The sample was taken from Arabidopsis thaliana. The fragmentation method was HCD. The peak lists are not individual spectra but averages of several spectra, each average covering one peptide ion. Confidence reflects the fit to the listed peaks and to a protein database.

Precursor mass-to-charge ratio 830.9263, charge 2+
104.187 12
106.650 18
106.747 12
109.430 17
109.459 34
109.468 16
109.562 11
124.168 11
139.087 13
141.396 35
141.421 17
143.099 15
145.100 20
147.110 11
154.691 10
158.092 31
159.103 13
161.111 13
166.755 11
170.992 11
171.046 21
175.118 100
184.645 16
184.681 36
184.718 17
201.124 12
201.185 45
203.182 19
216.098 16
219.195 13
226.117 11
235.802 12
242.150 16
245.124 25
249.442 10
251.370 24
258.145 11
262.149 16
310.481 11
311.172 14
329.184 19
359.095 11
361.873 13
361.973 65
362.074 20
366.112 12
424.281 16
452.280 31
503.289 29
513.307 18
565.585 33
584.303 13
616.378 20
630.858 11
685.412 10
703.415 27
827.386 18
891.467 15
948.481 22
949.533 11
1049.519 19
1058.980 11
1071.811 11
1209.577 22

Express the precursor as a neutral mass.
(m/z − 1.00728) × 2 = 1659.838 Da.

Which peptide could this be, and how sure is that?
(itraq8)-FC(cam)TGGMSLGAISR
Conf.: firm, 99%
Alternative assignments: none

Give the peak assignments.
{"y1": 175.118, "y1-NH3": 158.092, "b1": 452.280, "y5": 503.289, "y7": 703.415, "y2-NH3": 245.124, "y10": 948.481, "y12": 1209.577, "y6": 616.378, "y11": 1049.519, "int. SLGA": 329.184, "b5": 827.386, "int. LGA": 242.150, "a1": 424.281, "int. TGG": 216.098, "y2": 262.149, "y9": 891.467, "a2": 584.303, "int. SLG": 258.145, "y7-H2O": 685.412}

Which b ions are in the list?
b1 and b5.